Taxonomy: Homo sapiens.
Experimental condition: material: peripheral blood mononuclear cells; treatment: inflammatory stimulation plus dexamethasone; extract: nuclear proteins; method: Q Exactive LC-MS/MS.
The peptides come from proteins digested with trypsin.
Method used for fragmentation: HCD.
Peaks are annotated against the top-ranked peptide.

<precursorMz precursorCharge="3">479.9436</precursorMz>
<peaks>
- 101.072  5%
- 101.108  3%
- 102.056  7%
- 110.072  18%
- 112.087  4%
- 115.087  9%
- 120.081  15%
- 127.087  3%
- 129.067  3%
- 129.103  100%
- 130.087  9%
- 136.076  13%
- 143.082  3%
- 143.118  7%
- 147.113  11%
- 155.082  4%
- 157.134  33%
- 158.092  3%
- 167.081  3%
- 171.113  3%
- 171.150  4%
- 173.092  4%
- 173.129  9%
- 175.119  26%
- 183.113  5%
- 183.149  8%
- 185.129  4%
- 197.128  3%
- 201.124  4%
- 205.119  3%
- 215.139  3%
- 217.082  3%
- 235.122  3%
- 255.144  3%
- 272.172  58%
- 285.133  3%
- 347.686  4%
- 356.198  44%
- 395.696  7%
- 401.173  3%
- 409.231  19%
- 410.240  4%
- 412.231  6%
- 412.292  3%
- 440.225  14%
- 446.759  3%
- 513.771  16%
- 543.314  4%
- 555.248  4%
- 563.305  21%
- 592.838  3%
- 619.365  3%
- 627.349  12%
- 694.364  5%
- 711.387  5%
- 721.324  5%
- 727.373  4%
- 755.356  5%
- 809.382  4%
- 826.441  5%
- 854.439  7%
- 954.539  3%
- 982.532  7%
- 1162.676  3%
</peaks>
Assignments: 272.17 y2+; 356.20 y6++; 157.13 a2+; 175.12 y1+; 563.31 y10++; 513.77 y9++; 440.23 internal GPRE; 627.35 y11++; 102.06 imm. E; 694.36 y6-NH3+; 711.39 y6+; 185.13 b2+; 347.69 y6-NH3++; 112.09 imm. R-NH3; 158.09 y1-NH3+; 255.14 y2-NH3+; 101.11 imm. K; 412.29 b4+
Peptide call: AIKVTVDGPREPR (0.99)
Mods: none
Calculated mass: 1436.8100 Da
Explained intensity: 43%
Bond coverage: 6 of 12
Measured neutral mass: 1436.809 Da